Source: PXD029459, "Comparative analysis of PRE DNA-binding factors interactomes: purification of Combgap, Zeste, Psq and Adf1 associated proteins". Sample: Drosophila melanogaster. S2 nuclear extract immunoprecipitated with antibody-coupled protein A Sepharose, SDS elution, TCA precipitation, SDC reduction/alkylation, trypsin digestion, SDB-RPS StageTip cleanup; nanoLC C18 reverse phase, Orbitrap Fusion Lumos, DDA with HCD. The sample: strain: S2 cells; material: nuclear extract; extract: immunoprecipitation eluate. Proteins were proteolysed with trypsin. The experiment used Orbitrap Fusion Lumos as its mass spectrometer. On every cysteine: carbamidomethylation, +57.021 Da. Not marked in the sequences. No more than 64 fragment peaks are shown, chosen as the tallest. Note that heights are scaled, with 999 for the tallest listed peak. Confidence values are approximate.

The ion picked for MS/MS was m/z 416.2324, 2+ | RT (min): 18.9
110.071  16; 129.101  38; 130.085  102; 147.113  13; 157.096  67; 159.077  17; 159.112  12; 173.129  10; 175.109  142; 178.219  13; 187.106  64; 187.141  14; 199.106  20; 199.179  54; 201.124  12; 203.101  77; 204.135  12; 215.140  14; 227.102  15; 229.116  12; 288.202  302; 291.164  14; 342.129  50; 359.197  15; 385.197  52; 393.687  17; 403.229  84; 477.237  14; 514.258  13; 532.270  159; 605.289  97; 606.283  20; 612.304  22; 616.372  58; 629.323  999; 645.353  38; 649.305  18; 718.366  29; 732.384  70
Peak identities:
147.113  y1+ +K
204.135  y2+ +G
403.229  y4+ +QA
532.270  y5+ +E
645.353  y6+ +L
732.384  y7+ +S
187.106  b2+ +VS
129.101  y1-H2O+
130.085  y1-NH3+
514.258  y5-H2O+
159.112  a2+
Candidate sequences:
- VSLEQAGK, 0.99
Formula: C35H62N10O13; Precursor error: +0.6 ppm; Backbone bonds with an ion: 6 of 7; Precursor neutral mass: 830.450 Da